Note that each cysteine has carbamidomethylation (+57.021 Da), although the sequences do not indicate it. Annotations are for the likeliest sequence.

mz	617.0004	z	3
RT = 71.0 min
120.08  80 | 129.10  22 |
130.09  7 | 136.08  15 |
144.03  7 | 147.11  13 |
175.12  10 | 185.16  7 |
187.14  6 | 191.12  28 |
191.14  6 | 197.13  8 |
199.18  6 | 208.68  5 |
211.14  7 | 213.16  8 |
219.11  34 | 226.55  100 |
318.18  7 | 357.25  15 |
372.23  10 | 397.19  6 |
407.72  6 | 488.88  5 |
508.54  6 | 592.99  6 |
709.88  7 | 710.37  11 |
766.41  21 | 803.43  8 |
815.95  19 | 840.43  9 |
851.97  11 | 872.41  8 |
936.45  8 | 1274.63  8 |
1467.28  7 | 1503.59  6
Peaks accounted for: 120.08 -> immonium F, 129.10 -> y1-H2O, 130.09 -> y1-NH3, 147.11 -> y1, 185.16 -> internal-VL-CO, 191.12 -> a2, 211.14 -> internal-PL, 213.16 -> internal-VL, 219.11 -> b2, 318.18 -> b3, 357.25 -> y3, 709.88 -> y12++, 766.41 -> y13++, 815.95 -> y14++
Rank 1: FAVLEVARNEEFSPLK
Estimated probability: 90%
Other possibilities: none found
Modifications: none
Chemical formula: C85H133N21O25
Error: +0.7 ppm
Explained intensity: 50%
Residues whose order the peaks leave open: F1-A2, E5-S13, P14-L15

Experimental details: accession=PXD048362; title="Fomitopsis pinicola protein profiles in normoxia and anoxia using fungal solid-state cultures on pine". Sample origin: Fomitopsis pinicola. Enzyme used for proteolysis: trypsin. The mass spectrometer was Orbitrap Exploris 480.